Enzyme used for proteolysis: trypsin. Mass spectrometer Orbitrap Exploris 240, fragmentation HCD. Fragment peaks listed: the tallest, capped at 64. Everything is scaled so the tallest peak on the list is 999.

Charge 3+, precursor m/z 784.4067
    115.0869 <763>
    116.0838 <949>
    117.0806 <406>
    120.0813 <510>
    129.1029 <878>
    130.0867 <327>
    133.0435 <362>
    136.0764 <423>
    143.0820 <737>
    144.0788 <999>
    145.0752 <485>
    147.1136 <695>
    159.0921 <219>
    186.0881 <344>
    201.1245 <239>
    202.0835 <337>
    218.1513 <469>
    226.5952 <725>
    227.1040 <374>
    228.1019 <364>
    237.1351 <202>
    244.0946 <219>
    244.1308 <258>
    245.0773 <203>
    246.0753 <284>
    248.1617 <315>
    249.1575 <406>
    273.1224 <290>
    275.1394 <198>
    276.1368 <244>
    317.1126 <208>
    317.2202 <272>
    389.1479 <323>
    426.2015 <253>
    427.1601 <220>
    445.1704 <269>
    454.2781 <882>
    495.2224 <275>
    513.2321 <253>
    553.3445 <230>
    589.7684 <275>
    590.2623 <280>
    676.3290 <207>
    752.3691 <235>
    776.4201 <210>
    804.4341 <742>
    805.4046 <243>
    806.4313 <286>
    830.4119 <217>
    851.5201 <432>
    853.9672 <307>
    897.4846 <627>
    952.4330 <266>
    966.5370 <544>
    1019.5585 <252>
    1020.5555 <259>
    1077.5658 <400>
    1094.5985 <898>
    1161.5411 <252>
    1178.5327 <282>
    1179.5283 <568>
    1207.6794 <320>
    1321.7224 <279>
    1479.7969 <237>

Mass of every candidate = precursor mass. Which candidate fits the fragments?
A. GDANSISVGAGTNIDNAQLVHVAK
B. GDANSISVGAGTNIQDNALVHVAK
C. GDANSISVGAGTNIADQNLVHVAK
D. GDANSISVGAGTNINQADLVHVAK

Answer: B, GDANSISVGAGTNIQDNALVHVAK. Compare the matched b and y ions: 14 for A, 16 for B, 14 for C and 14 for D.

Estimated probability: 99%
Fragment assignments: 129.1029 = y1-18, 130.0867 = y1-17, 147.1136 = y1, 186.0881 = internal GAG, 201.1245 = y2-17, 218.1513 = y2, 244.0946 = b3, 244.1308 = internal SVG, 273.1224 = internal ANS, 317.2202 = y3, 427.1601 = b5-18, 445.1704 = b5, 454.2781 = y4, 553.3445 = y5, 804.4341 = y16^2, 851.5201 = y8, 853.9672 = y17^2, 897.4846 = y18^2, 966.5370 = y9, 1077.5658 = y10-17, 1094.5985 = y10, 1207.6794 = y11, 1321.7224 = y12, 1479.7969 = y14